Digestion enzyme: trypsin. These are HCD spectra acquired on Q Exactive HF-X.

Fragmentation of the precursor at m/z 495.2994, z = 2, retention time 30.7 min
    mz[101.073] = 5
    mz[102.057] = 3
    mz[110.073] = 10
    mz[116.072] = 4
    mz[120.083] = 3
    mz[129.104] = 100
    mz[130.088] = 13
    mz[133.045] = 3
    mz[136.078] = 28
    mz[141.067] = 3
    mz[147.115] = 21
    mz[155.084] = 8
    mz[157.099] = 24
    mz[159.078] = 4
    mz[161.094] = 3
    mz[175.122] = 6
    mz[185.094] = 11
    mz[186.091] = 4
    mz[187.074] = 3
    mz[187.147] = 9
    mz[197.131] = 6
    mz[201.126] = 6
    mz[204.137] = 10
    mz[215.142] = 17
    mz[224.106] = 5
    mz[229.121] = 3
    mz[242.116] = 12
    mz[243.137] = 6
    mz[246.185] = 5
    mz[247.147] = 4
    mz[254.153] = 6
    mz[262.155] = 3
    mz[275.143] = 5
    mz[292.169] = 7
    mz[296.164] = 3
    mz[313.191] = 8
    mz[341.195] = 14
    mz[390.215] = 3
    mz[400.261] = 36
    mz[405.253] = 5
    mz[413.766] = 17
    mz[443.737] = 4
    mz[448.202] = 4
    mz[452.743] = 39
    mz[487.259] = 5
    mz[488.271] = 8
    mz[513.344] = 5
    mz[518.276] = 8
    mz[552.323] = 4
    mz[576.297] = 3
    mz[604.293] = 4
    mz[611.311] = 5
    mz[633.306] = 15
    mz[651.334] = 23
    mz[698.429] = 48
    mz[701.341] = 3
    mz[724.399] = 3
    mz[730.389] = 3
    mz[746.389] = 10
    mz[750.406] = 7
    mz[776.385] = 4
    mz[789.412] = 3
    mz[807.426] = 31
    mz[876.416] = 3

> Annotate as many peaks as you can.
ion	m/z
Q immonium	101.073
y1-H2O	129.104
y1-NH3	130.088
Y immonium	136.078
y1	147.115
y2	246.185
int PGV	254.153
b2-NH3	275.143
b2	292.169
y4	400.261
y8-NH3++	405.253
y8++	413.766
y5	513.344
y7	698.429

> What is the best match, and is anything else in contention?
YKGQIPGVK
Match confidence: 99%